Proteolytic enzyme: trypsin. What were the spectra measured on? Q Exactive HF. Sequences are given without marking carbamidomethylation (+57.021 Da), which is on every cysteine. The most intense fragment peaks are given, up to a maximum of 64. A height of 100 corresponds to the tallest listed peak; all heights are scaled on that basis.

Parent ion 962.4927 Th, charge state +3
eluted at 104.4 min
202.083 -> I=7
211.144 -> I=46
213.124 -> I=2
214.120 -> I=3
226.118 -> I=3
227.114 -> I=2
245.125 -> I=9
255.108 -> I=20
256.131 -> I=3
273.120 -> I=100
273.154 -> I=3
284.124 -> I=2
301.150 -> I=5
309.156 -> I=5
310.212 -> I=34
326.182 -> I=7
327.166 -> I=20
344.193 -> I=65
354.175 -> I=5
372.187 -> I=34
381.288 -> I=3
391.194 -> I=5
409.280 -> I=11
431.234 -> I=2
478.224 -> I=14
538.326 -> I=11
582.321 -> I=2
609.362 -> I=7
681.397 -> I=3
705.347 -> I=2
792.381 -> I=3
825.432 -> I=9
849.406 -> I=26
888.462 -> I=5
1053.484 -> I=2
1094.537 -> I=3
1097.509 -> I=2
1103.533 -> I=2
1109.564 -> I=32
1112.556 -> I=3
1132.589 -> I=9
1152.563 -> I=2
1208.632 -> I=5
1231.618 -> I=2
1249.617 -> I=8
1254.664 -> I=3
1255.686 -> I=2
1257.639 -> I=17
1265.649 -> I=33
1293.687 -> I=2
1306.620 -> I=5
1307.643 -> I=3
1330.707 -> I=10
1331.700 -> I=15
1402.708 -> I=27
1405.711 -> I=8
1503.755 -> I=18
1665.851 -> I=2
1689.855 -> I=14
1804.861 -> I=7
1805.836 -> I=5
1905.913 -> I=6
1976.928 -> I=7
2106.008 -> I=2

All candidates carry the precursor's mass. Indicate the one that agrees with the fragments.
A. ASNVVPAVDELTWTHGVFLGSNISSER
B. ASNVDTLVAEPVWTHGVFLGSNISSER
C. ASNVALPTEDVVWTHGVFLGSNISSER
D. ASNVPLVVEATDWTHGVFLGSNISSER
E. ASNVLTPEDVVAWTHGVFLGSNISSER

The answer is D.

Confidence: 90%
What each peak is: b3 = 273.120, a4 = 344.193, int. PL = 211.144, int. VPL = 310.212, b4 = 372.187, y12 = 1265.649, y10 = 1109.564, y13 = 1402.708, y8 = 849.406, b3-H2O = 255.108, y14 = 1503.755, y23^2+ = 1257.639, y15 = 1689.855, y4 = 478.224, int. PLVVE = 538.326, int. VPLV = 409.280, a3 = 245.125, int. SN = 202.083, y16 = 1804.861, y18 = 1976.928, int. PLVVEA = 609.362, y17 = 1905.913, y11 = 1208.632, int. SNV = 301.150, y3 = 391.194, b4-H2O = 354.175, int. NV = 214.120, b7 = 681.397, y20-NH3^2+ = 1094.537, y7 = 792.381, y6 = 705.347, y21^2+ = 1152.563, y19^2+ = 1053.484, y19 = 2106.008, b6 = 582.321